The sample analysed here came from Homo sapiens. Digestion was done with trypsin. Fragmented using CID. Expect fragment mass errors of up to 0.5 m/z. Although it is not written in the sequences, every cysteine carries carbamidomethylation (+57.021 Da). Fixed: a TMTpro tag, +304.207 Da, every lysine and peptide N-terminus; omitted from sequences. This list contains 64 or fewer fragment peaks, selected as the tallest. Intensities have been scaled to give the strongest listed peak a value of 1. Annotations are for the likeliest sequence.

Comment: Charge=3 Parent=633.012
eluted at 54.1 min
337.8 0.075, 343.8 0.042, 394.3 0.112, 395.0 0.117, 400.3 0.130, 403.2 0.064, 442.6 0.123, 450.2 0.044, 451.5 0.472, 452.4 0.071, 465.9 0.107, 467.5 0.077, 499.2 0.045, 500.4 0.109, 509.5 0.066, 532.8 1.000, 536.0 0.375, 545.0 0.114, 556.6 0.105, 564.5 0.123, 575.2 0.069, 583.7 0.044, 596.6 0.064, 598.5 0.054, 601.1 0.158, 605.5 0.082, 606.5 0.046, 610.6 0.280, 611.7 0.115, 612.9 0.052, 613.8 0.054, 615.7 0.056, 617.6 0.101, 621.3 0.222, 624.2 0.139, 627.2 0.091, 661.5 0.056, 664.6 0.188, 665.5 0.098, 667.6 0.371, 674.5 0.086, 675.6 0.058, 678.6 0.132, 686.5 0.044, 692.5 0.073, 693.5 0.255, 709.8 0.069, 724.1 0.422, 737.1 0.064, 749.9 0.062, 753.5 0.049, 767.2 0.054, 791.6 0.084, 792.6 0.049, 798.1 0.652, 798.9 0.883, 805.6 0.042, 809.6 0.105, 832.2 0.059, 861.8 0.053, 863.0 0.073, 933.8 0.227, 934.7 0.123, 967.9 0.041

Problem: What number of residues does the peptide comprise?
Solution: 11 residues.

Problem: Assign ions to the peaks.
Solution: [(400.3, "b4++"), (451.5, "y1"), (452.4, "y1 13C"), (465.9, "b5++"), (500.4, "b6-H2O++"), (509.5, "b6++"), (536.0, "b7-H2O++"), (545.0, "b7++"), (564.5, "y2"), (610.6, "b8++"), (627.2, "p-H2O+++"), (661.5, "y3-NH3"), (667.6, "b9++"), (678.6, "y3"), (686.5, "b3"), (724.1, "b10++"), (791.6, "y4-H2O"), (809.6, "y4")]

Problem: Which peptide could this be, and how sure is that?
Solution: EDHLMSAMNIK (99%)

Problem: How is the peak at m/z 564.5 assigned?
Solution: The ion at m/z 564.5 is y2, corresponding to the last 2 residues (IK), charge 1+.

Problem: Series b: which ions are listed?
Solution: b3, b4, b5, b6, b7, b8, b9 and b10.